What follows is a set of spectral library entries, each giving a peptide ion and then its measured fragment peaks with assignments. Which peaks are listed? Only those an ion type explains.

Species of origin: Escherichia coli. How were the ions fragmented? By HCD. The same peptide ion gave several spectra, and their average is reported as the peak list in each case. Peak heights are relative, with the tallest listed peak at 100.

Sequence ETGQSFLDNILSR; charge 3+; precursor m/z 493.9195
120.081[100] immonium F
158.093[8] y1-NH3
175.119[37] y1
183.113[5] int LS-H2O
186.087[16] int GQ
201.123[6] int LS
207.113[11] int SF-CO
213.087[10] b2-H2O
229.118[6] int LD
230.077[9] int DN
235.107[7] int SF
245.124[10] y2-NH3
262.151[34] y2
287.134[20] int TGQ
358.209[7] y3-NH3
375.235[96] y3
398.167[16] b4-H2O
485.199[15] b5-H2O
488.319[14] y4
585.336[7] y5-NH3
602.362[27] y5
700.362[19] y6-NH3
717.389[32] y6
813.448[6] y7-NH3
830.473[10] y7
ID confidence: 0.99

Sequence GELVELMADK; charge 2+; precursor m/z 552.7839
129.102[88] y1-H2O
130.086[58] y1-NH3
147.113[100] y1
159.076[53] a2
187.071[91] b2
262.139[23] y2
300.154[51] b3
333.176[37] y3
464.216[41] y4
577.302[33] y5
688.332[22] y6-H2O
706.343[88] y6
805.411[65] y7
918.497[29] y8
ID confidence: 0.99

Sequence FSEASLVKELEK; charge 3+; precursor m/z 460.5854
102.056[9] immonium E
120.082[100] immonium F
129.103[38] y1-H2O
130.087[12] y1-NH3
147.114[22] y1
207.114[7] a2
508.806[7] y9 2+
616.846[7] y11 2+
646.381[7] y5
745.449[7] y6
945.564[6] y8
1016.603[5] y9
ID confidence: 0.99